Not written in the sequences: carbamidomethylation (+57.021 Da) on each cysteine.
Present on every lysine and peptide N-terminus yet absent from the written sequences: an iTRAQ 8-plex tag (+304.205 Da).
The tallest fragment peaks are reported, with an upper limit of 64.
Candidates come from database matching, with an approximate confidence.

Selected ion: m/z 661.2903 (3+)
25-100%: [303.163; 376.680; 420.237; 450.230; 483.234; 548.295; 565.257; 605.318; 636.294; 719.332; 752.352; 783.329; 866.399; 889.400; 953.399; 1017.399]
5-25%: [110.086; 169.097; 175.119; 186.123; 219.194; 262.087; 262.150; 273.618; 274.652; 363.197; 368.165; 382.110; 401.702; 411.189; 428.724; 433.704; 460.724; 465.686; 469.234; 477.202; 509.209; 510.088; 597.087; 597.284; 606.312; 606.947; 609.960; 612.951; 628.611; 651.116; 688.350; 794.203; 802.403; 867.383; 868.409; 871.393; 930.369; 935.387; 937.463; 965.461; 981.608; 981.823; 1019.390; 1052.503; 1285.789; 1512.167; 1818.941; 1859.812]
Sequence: DQGM[Oxidation]NVSM[Oxidation]M[Oxidation]ADSTSR
Confidence: confident, 99%
Theoretical neutral mass: 1980.8494 Da | Mass error: -0.2 ppm | Bonds covered: 14 of 14 | Observed mass: 1980.849 Da
Fragment ions: 953.399 -> y(9)-CH4SO, 866.399 -> b(5), 605.318 -> b(3), 636.294 -> y(6), 1017.399 -> y(9), 450.230 -> y(4), 783.329 -> y(7), 565.257 -> y(5), 752.352 -> b(4), 719.332 -> y(7)-CH4SO, 420.237 -> b(1), 548.295 -> b(2), 802.403 -> b(5)-CH4SO, 175.119 -> y(1), 930.369 -> y(8), 965.461 -> b(6), 688.350 -> b(4)-CH4SO, 363.197 -> y(3), 262.087 -> internal M[Oxidation]N, 509.209 -> y(9)^2, 477.202 -> y(9)-CH4SO^2, 465.686 -> y(8)^2, 606.312 -> b(3) M+1, 262.150 -> y(2), 937.463 -> a(6), 382.110 -> internal SM[Oxidation]M[Oxidation], 1052.503 -> b(7)

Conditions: The sample was prepared from Phaeodactylum tricornutum. The sample: material: cells; fraction: fraction 4. The instrument was LTQ Orbitrap Velos.